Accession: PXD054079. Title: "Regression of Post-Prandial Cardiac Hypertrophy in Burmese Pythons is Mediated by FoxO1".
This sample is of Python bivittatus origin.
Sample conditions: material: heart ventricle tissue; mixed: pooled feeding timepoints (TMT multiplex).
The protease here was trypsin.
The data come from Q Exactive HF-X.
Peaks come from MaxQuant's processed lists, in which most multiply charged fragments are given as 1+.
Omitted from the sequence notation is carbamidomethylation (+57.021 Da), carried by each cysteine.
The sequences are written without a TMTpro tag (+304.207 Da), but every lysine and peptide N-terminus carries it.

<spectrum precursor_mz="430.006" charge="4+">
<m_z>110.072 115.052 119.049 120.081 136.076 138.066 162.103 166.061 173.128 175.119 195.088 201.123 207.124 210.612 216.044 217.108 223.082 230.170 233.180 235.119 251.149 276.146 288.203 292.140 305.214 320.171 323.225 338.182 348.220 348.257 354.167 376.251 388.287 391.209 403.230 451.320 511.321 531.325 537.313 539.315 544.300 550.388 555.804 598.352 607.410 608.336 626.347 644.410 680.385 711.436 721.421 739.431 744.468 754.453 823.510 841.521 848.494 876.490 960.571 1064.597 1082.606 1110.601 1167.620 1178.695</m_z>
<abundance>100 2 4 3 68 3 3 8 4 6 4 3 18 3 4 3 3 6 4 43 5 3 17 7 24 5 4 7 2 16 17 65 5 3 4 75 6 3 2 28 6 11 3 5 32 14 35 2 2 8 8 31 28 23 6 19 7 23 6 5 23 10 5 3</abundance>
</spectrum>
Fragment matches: {"451.320": "y1 +K", "550.388": "y2 +V", "607.410": "y3 +G", "744.468": "y4 +H", "841.521": "y5 +P", "1178.695": "y8 +SLH", "376.251": "b1 +A", "539.315": "b2 +Y", "626.347": "b3 +S", "739.431": "b4 +L", "876.490": "b5 +H", "1110.601": "b7 +PH", "555.804": "b7²⁺", "1167.620": "b8 +G", "608.336": "b3-H2O", "721.421": "b4-H2O", "348.257": "a1", "511.321": "a2", "598.352": "a3", "711.436": "a4", "848.494": "a5", "1082.606": "a7", "173.128": "int(SL-CO)", "195.088": "int(HG)", "201.123": "int(SL)", "207.124": "int(HP-CO)", "235.119": "int(HP)", "251.149": "int(LH)", "292.140": "int(PHG)", "320.171": "int(SLH-H2O)", "338.182": "int(SLH)", "391.209": "int(PHGV)", "110.072": "Imm-H", "136.076": "Imm-Y", "305.214": "intact tag"}
ID: AYSLHPHGVK (confident, 99%)
Calculated mass: 1715.9968 Da; Matched intensity: 82%; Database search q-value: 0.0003; Organism: Python bivittatus; Measured neutral mass: 1715.995 Da